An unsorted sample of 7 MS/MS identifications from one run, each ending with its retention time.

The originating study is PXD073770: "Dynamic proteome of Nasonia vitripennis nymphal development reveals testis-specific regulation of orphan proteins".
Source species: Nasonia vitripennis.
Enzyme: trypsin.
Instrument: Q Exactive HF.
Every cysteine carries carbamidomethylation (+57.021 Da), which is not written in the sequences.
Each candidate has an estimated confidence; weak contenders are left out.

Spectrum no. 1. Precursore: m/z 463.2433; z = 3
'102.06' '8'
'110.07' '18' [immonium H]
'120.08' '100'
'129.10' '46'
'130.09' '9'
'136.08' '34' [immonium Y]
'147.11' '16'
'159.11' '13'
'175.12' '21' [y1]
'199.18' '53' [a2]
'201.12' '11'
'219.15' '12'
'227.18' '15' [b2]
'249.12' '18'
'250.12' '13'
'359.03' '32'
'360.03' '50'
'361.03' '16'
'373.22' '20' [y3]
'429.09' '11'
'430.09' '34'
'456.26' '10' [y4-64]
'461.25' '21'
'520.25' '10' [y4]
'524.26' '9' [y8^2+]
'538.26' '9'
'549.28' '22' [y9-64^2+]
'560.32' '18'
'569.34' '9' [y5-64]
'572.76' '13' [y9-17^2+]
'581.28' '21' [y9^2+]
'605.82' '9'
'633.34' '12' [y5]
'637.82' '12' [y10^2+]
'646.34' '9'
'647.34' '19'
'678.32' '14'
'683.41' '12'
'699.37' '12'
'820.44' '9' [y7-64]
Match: ILNYNHLM(ox)PTR 99%
Elution time: 35.0 minutes

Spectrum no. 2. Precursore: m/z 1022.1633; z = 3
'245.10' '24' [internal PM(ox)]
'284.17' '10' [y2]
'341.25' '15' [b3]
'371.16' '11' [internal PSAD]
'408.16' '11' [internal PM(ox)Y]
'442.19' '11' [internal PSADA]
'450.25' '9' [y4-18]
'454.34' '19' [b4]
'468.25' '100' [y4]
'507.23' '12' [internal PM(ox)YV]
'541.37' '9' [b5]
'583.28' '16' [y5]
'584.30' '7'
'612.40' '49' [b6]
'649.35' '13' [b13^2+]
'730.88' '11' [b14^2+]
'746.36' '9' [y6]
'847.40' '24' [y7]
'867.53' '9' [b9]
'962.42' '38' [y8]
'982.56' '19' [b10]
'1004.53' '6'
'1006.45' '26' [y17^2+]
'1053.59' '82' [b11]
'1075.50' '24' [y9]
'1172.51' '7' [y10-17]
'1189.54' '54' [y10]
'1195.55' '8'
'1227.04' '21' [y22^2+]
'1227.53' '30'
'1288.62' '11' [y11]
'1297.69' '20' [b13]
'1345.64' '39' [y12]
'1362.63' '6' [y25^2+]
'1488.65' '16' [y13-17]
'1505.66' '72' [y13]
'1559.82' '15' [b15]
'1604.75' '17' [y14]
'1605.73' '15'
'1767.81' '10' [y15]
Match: KVIISAPSADAPM(ox)YVCGVNLDTYDPSHK 99%
Elution time: 63.8 minutes

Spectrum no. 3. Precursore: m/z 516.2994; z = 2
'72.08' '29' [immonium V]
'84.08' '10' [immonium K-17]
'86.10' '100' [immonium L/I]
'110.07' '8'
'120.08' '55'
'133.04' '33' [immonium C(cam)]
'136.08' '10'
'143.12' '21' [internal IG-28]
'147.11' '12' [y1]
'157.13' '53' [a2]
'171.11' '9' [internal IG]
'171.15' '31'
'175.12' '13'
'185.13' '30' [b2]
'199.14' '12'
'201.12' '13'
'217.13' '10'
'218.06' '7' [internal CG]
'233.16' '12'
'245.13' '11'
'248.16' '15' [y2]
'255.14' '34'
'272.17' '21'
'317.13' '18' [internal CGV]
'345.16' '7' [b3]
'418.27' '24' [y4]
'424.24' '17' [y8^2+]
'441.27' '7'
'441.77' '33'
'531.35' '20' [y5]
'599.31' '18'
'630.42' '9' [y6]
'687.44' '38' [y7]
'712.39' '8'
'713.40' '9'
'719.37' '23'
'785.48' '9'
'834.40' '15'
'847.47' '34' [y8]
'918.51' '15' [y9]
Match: LACGVIGITK 99%
Elution time: 46.2 minutes

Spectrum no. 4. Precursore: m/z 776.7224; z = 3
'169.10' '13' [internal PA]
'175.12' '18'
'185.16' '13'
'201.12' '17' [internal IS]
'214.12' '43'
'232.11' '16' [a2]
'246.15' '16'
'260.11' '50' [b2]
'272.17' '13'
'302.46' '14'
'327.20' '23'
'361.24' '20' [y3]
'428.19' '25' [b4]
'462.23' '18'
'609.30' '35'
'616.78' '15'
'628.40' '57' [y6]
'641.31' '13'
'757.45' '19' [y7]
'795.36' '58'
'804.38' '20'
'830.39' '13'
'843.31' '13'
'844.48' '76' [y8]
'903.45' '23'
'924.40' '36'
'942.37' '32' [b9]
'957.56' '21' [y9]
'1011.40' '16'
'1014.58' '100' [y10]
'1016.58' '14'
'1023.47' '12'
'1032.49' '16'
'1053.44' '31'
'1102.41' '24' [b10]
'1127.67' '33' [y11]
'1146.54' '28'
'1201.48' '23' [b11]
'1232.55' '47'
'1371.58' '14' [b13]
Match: VCPAPCEGACVLGISEPAVTIK 90%
Probably co-isolated: AFVHWYVGEGMEEGEFSEAR, 3+, precursor 777.35. Ions: y1 175.12, y2 246.15, y4 462.23, y5 609.30, b5 641.31, y7 795.36, b6 804.38, b7 903.45, y8 924.40, y9 1053.44
Elution time: 74.5 minutes

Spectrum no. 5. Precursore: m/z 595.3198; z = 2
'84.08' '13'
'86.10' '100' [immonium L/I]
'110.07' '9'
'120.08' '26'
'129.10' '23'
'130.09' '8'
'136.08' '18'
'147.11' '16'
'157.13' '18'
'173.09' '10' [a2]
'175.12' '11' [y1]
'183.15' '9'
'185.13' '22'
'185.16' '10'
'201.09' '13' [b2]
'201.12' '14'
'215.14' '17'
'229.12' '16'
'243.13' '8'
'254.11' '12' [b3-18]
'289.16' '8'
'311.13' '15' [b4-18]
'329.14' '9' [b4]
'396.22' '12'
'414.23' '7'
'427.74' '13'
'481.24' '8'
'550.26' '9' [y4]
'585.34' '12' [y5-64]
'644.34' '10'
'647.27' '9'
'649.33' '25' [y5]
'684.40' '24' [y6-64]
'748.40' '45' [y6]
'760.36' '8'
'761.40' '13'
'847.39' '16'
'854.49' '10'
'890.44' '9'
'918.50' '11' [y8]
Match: EAAGIVVDM(ox)IR 90%
Elution time: 50.7 minutes

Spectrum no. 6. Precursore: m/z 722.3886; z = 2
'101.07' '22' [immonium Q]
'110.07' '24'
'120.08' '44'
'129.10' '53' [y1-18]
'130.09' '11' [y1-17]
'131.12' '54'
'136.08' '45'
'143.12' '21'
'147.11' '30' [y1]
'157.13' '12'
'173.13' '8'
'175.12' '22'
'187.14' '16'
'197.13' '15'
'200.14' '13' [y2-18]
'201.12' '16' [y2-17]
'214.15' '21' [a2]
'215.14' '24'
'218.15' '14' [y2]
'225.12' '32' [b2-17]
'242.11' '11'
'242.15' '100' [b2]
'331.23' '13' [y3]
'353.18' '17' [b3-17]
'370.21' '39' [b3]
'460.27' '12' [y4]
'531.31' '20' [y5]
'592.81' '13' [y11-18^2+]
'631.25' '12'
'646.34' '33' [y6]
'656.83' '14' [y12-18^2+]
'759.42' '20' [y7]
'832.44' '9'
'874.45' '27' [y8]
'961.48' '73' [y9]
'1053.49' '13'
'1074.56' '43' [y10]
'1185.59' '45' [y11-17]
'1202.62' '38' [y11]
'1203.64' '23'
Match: LQQLSDIDAELAK 99%
Elution time: 63.3 minutes

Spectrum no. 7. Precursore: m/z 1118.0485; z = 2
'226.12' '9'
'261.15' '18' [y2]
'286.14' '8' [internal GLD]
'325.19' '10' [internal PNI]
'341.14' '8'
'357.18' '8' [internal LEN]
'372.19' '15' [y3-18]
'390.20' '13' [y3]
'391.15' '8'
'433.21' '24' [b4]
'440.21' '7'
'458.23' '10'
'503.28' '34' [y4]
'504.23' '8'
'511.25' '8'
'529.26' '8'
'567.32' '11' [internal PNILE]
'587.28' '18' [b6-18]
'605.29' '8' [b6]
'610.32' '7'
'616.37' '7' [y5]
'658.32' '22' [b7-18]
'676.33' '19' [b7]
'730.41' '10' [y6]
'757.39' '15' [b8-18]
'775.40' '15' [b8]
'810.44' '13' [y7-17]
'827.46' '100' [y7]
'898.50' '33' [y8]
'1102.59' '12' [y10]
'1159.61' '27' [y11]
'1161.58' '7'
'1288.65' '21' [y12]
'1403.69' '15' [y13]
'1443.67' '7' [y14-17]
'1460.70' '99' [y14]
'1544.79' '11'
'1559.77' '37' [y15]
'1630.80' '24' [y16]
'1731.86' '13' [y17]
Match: FGLDATAVGDEGGFAPNILENK 99%
Elution time: 82.5 minutes